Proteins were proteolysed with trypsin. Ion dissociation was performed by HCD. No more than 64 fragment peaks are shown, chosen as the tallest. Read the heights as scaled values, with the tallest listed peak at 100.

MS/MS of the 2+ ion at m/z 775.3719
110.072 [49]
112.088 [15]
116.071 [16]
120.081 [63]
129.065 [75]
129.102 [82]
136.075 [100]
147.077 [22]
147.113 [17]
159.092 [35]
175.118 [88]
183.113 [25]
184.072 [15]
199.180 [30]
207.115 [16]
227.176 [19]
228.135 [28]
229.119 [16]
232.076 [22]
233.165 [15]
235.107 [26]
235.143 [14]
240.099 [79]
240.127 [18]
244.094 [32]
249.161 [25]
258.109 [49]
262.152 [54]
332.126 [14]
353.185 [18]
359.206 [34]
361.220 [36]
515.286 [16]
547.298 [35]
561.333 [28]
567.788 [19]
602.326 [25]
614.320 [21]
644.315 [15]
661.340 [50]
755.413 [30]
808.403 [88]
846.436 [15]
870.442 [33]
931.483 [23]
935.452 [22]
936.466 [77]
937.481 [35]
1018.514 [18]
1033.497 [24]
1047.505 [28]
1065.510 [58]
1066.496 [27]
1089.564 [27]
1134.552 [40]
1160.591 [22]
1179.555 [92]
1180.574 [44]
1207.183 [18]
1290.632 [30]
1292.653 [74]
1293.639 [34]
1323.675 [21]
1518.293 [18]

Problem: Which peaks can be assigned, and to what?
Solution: {"175.118": "y(1)", "262.152": "y(2)", "361.220": "y(3)", "547.298": "y(4)", "661.340": "y(5)", "808.403": "y(6)", "936.466": "y(7)", "1065.510": "y(8)", "1179.555": "y(9)", "1292.653": "y(10)", "258.109": "b(2)", "644.315": "y(5)-17", "1047.505": "y(8)-18", "240.099": "b(2)-18", "353.185": "b(3)-18", "228.135": "int LN", "244.094": "int NE", "112.088": "imm(R-17)", "120.081": "imm(F)", "159.092": "imm(W)"}

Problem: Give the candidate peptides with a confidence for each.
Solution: EQLNEQFNWVSR - 99%

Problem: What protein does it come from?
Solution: Clusterin (CLU, P10909), residues 360 to 371.